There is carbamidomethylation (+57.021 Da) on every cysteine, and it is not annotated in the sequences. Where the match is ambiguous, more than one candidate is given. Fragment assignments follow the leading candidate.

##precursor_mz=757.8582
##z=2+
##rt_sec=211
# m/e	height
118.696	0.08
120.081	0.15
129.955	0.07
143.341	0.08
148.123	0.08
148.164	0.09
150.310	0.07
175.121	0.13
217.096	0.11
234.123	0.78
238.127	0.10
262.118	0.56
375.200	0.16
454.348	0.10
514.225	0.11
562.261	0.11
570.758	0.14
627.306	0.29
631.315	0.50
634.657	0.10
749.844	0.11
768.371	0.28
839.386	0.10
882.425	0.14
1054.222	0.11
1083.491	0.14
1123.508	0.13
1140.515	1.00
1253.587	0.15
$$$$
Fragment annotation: 120.081 -> immonium F, 175.121 -> y1, 234.123 -> a2, 262.118 -> b2, 375.200 -> b3, 570.758 -> y11²⁺, 627.306 -> y12²⁺, 631.315 -> y6, 768.371 -> y7, 882.425 -> y8, 1083.491 -> y10, 1140.515 -> y11, 1253.587 -> y12
Interpretation: NFIGNSNHGSQSPR (prob. 99%)
Monoisotopic mass: 1513.7022 Da
Precursor mass error: -0.2 ppm
Share of listed intensity explained: 74%
Bonds covered: 7 of 13
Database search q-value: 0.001
Neutral mass: 1513.702 Da
Order taken from the database: N1-F2, N5-S6, G9-P13

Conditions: Protein cleavage by trypsin. What were the spectra measured on? Orbitrap Fusion Lumos.